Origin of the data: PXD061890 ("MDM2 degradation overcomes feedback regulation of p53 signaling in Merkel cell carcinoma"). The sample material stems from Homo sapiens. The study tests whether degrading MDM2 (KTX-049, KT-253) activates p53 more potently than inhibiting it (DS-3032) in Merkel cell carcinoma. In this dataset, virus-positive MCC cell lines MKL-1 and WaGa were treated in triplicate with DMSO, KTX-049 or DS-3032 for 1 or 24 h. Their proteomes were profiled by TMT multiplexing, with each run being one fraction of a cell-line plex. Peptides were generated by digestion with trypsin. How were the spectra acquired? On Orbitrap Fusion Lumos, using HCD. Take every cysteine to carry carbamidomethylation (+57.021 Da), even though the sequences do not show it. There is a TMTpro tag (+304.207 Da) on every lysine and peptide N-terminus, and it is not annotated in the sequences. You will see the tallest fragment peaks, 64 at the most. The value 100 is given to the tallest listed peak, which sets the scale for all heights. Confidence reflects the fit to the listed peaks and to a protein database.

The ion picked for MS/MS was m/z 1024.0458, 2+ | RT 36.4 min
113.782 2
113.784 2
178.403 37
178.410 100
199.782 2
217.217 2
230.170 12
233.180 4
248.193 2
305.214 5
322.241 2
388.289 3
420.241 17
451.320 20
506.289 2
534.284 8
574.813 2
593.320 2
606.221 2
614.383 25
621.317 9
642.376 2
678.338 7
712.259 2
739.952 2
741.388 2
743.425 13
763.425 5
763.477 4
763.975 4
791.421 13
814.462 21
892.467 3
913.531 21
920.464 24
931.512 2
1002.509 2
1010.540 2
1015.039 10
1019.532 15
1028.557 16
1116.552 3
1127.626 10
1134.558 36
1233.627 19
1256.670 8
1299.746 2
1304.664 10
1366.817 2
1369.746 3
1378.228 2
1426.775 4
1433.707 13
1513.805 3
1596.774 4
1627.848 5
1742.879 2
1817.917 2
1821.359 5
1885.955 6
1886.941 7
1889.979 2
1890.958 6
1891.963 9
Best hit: DNSGLEVDVAEYK (prob. 0.99)
PTMs: only the fixed ones
Theoretical neutral mass: 2046.0766 Da
Precursor error: +0.2 ppm
Explained intensity: 61%
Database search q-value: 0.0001
From protein: DNA-binding protein SATB1 (SATB1, Q01826)
Residues: 708-720
Species: Homo sapiens
Order not shown by the fragments: none
What each peak is:
y1: 451.320
y2: 614.383
y3: 743.425
y4: 814.462
y5: 913.531
y6: 1028.557
y7: 1127.626
y8: 1256.670
y9: 1369.746
y10: 1426.775
y11: 1513.805
y12: 1627.848
b1: 420.241
b2: 534.284
b3: 621.317
b4: 678.338
b5: 791.421
b6: 920.464
b7: 1019.532
b8: 1134.558
b9: 1233.627
b10: 1304.664
b11: 1433.707
b12: 1596.774
y6-H2O: 1010.540
b7-NH3: 1002.509
b8-H2O: 1116.552
a2: 506.289
a3: 593.320
a5: 763.425
a6: 892.467
parent-H2O^2: 1015.039
whole tag: 305.214